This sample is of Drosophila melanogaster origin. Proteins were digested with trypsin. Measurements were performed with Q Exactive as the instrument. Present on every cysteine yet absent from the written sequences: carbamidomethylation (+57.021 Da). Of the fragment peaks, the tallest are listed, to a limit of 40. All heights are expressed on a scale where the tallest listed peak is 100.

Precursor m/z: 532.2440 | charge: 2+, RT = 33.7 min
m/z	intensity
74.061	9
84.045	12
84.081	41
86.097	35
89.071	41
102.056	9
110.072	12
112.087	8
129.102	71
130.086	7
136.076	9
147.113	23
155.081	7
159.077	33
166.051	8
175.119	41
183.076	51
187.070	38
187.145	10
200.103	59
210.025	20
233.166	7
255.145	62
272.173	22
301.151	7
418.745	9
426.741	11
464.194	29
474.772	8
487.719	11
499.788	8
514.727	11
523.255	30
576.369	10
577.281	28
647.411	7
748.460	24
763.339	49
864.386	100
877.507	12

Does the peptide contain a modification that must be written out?
No, nothing to report.

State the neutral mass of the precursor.
Multiplying (m/z − 1.00728) by 2 gives a neutral mass of 1062.473 Da.

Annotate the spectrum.
175.119 [y1 +R], 464.194 [y3 +CE], 577.281 [y4 +L], 763.339 [y6 +GE], 864.386 [y7 +T], 200.103 [b2 +AQ], 301.151 [b3 +T], 487.719 [y8-H2O^2], 183.076 [b2-NH3], 159.077 [internal TG], 187.070 [internal GE], 74.061 [Imm-T], 84.045 [Imm-E-H2O], 86.097 [Imm-L/I], 102.056 [Imm-E], 112.087 [Imm-R-NH3]

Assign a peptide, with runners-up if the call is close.
AQTGELCER
Estimated confidence: almost certain